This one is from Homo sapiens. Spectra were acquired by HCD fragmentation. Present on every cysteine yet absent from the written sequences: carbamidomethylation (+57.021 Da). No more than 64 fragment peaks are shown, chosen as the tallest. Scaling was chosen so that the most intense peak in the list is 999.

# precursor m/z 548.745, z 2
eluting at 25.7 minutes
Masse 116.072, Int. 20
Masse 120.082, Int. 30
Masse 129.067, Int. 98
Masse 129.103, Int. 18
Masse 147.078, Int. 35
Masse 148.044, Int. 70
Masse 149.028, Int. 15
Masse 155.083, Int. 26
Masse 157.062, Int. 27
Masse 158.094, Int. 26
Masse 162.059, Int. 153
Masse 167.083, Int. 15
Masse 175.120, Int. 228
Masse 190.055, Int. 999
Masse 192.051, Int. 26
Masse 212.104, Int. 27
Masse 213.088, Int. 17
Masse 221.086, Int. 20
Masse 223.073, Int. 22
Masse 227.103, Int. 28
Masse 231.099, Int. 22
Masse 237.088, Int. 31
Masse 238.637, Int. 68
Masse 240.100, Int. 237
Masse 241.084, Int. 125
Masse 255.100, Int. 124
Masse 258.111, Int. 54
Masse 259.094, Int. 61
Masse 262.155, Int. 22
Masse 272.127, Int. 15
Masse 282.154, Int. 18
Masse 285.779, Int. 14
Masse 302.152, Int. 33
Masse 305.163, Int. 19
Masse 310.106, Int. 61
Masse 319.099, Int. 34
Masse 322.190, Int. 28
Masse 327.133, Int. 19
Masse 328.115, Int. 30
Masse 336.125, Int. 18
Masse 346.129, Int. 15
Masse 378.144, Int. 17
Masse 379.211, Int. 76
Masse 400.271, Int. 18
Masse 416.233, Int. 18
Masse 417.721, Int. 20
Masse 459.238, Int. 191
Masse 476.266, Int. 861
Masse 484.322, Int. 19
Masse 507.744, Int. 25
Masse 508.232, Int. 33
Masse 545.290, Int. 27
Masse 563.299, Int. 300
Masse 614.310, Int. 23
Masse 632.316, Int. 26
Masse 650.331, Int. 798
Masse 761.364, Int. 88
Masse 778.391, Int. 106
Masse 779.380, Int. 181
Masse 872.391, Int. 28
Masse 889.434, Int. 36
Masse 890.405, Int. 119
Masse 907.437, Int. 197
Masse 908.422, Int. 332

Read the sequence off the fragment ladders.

In neutral form, the 2+ precursor at m/z 548.745 has a mass of 1095.475 Da.

y fragments, read from the C-terminus, starting with one water and one proton (19.018):
y1 175.120: +156.102 = R
y2 322.190: +147.070 = F
y3 379.211: +57.021 = G
y4 476.266: +97.055 = P
y5 563.299: +87.033 = S
y6 650.331: +87.032 = S
y7 778.391: +128.060 = Q
y8 907.437: +129.046 = E
Beyond the last y ion, up to the whole peptide (MH+): 189.05 = M(+15.99) with the terminal +42.01

b series, N-terminal end first, starting from the mass of a proton (1.007):
b1 190.055: +189.048 = M(+15.99) with the terminal +42.01
b2 319.099: +129.044 = E

The peptide that matches is (ac)-M(ox)EQSSPGFR, with a calculated mass of 1095.466 Da.

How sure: 99%
Labelled peaks: y1 = 175.120, y2 = 322.190, y3 = 379.211, y4 = 476.266, y4++ = 238.637, y5 = 563.299, y5++ = 282.154, y6 = 650.331, y7 = 778.391, y8 = 907.437, b1 = 190.055, b2 = 319.099, y1-NH3 = 158.094, y2-NH3 = 305.163, y4-NH3 = 459.238, y5-H2O = 545.290, y6-H2O = 632.316, y7-NH3 = 761.364, y8-NH3 = 890.405, b2-CH4SO = 255.100, a1 = 162.059, int PG = 155.083, int EQ-H2O = 240.100, int EQ = 258.111, int SSP = 272.127, int PGF = 302.152, imm(F) = 120.082